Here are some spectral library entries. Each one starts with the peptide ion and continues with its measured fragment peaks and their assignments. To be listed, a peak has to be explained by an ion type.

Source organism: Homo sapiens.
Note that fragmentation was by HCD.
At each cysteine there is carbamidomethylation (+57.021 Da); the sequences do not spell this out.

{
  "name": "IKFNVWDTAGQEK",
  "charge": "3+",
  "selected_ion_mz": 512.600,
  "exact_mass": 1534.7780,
  "mzs": [120.0807,129.0658,129.1022,130.0862,145.0971,147.1129,159.0917,173.0919,186.0875,189.0869,214.1187,217.0815,242.1863,257.1243,258.1079,258.1445,258.1596,262.1185,276.1553,286.1554,302.1129,315.1293,361.1866,386.1669,386.2034,387.1876,389.2549,401.1809,404.2109,444.2076,459.2029,461.2349,486.2707,489.2807,503.2974,532.2720,574.3707,585.3378,602.3654,615.3098,633.3190,730.3353,748.3466,903.4714,916.4165,934.4261],
  "intensities": [15,3,54,7,4,12,100,5,7,4,3,3,10,6,3,13,3,26,12,6,5,4,16,4,4,8,3,5,5,4,4,41,5,8,6,38,7,3,14,3,37,17,51,5,4,7],
  "ion": ["immonium F","int AG","y1-H2O","y1-NH3","int TA-CO","y1","immonium W","int TA","int GQ","int DT-CO","int NV","int DT","b2","int AGQ","int QE","y2-H2O","int VW-CO","int FN","y2","int VW","int WD","int GQE","int FNV","int AGQE","y3-H2O","y3-NH3","b3","int VWD","y3","y4-NH3","y8-NH3^2","y4","b4-NH3","int KFNV","b4","y5","a5","b5-NH3","b5","y6-H2O","y6","y7-H2O","y7","b7","y8-H2O","y8"]
}
Reliability: secure

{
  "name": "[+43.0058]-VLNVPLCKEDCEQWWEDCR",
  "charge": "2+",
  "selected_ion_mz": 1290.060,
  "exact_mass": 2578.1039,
  "mzs": [115.0863,143.0810,175.1188,256.1652,327.2029,335.1490,342.2135,353.1815,370.2076,371.1729,450.1759,469.2771,499.2704,579.2188,743.3333,765.2961,950.8536,951.3685,1047.4103,1055.9236,1079.4282,1105.4575,1219.0197,1281.5513,1483.5350,2110.8376],
  "intensities": [15,33,17,45,33,100,6,13,62,5,8,24,8,22,5,22,14,21,6,95,6,16,21,39,16,78],
  "ion": ["a1","b1","y1","b2","int LNV","y2","a3","b3-NH3","b3","int PLC","y3","b4","int PLCK","y4","int PLCKED","y5","y13^2","y6","y15-NH3^2","y15^2","y7","y16^2","y18^2","prec-NH3^2","y10","y15"]
}
Reliability: secure